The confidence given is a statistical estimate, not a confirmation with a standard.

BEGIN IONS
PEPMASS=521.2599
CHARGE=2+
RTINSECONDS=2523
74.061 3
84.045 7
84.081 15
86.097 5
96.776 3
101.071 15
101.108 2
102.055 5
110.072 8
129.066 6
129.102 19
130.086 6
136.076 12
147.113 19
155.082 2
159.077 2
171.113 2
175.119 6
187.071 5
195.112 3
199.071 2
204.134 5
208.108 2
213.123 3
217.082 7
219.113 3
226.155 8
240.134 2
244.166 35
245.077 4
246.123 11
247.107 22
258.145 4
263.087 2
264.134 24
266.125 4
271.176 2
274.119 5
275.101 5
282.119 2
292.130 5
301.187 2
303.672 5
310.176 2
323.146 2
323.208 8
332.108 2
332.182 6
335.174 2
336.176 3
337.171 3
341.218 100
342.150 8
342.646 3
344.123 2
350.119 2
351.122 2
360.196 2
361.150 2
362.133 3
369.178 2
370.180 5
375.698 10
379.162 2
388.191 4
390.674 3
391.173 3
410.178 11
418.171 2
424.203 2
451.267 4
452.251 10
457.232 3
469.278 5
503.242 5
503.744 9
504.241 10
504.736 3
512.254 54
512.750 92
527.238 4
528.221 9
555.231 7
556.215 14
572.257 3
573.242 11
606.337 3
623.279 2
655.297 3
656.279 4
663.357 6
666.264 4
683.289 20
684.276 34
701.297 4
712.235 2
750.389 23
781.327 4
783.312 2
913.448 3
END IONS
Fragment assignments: imm(Q-NH3) at 84.045, imm(K-NH3) at 84.081, a1 at 101.071, imm(K) at 101.108, imm(H) at 110.072, y1-H2O at 129.102, y1-NH3 at 130.086, imm(Y) at 136.076, y1 at 147.113, internal PP at 195.112, y2-H2O at 226.155, y2 at 244.166, a2 at 264.134, internal HQ at 266.125, b2-H2O at 274.119, b2-NH3 at 275.101, internal SGH at 282.119, b2 at 292.130, y5++ at 303.672, internal GHQ at 323.146, y3-H2O at 323.208, y6++ at 332.182, y3 at 341.218, b6-H2O++ at 342.150, b3-H2O at 361.150, b3-NH3 at 362.133, y7++ at 375.698, b3 at 379.162, b7-H2O++ at 390.674, internal SGHQ at 410.178, b4-H2O at 418.171, y4-H2O at 451.267, y4-NH3 at 452.251, y8++ at 457.232, y4 at 469.278, parent-H2O++ at 512.254, parent-NH3++ at 512.750, b5-H2O at 555.231, b5-NH3 at 556.215, b5 at 573.242, y5 at 606.337, y6 at 663.357, b6-H2O at 683.289, b6-NH3 at 684.276, b6 at 701.297, y7 at 750.389, b7-NH3 at 781.327, y8 at 913.448
Hits:
  QYSGHQPPK, probability 0.99
Formula: C46H68N14O14
Precursor mass error: +1.3 ppm
Observed mass: 1040.505 Da

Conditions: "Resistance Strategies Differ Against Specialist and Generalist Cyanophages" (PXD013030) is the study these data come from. Conditions of this sample: organism: Synechococcus; treatment: cyanophage infection. Proteins were proteolysed with trypsin. Tandem mass spectra were obtained on Q Exactive by means of HCD fragmentation.